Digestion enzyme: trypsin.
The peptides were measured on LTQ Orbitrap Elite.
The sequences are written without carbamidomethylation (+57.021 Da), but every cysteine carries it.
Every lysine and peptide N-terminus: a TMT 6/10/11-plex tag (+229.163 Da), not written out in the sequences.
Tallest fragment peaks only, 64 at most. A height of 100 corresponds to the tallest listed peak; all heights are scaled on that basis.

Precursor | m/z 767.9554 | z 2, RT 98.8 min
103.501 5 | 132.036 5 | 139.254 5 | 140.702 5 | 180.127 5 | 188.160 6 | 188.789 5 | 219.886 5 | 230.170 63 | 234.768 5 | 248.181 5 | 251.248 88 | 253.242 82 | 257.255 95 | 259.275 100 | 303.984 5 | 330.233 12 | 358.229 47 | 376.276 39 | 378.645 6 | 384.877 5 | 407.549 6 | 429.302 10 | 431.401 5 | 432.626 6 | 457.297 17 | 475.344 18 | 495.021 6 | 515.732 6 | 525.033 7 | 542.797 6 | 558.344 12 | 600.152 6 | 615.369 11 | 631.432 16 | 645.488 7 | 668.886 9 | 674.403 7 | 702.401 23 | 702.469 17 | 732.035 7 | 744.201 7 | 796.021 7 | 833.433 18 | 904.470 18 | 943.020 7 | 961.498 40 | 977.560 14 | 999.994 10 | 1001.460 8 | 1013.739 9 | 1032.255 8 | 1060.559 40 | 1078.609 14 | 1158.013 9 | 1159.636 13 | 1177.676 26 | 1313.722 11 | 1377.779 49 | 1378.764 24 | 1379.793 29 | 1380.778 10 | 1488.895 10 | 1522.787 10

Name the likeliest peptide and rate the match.
QVTGSMAGVVK, probability 99%

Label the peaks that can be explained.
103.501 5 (?) | 132.036 5 (?) | 139.254 5 (?) | 140.702 5 (?) | 180.127 5 (?) | 188.160 6 (?) | 188.789 5 (?) | 219.886 5 (?) | 230.170 63 (whole tag) | 234.768 5 (?) | 248.181 5 (?) | 251.248 88 (?) | 253.242 82 (?) | 257.255 95 (?) | 259.275 100 (?) | 303.984 5 (?) | 330.233 12 (a(1)) | 358.229 47 (b(1)) | 376.276 39 (y(1)) | 378.645 6 (?) | 384.877 5 (?) | 407.549 6 (?) | 429.302 10 (a(2)) | 431.401 5 (?) | 432.626 6 (?) | 457.297 17 (b(2)) | 475.344 18 (y(2)) | 495.021 6 (?) | 515.732 6 (?) | 525.033 7 (?) | 542.797 6 (?) | 558.344 12 (b(3)) | 600.152 6 (?) | 615.369 11 (b(4)) | 631.432 16 (y(4)) | 645.488 7 (?) | 668.886 9 (?) | 674.403 7 (a(5)) | 702.401 23 (b(5)) | 702.469 17 (y(5)) | 732.035 7 (?) | 744.201 7 (?) | 796.021 7 (?) | 833.433 18 (b(6)) | 904.470 18 (b(7)) | 943.020 7 (?) | 961.498 40 (b(8)) | 977.560 14 (y(8)) | 999.994 10 (?) | 1001.460 8 (?) | 1013.739 9 (?) | 1032.255 8 (?) | 1060.559 40 (b(9)) | 1078.609 14 (y(9)) | 1158.013 9 (?) | 1159.636 13 (b(10)) | 1177.676 26 (y(10)) | 1313.722 11 (?) | 1377.779 49 (?) | 1378.764 24 (?) | 1379.793 29 (?) | 1380.778 10 (?) | 1488.895 10 (?) | 1522.787 10 (?)

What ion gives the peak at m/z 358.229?
The peak at m/z 358.229 comes from b(1), that is, the first residue (Q), charge 1+.

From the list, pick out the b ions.
b1, b2, b3, b4, b5, b6, b7, b8, b9 and b10.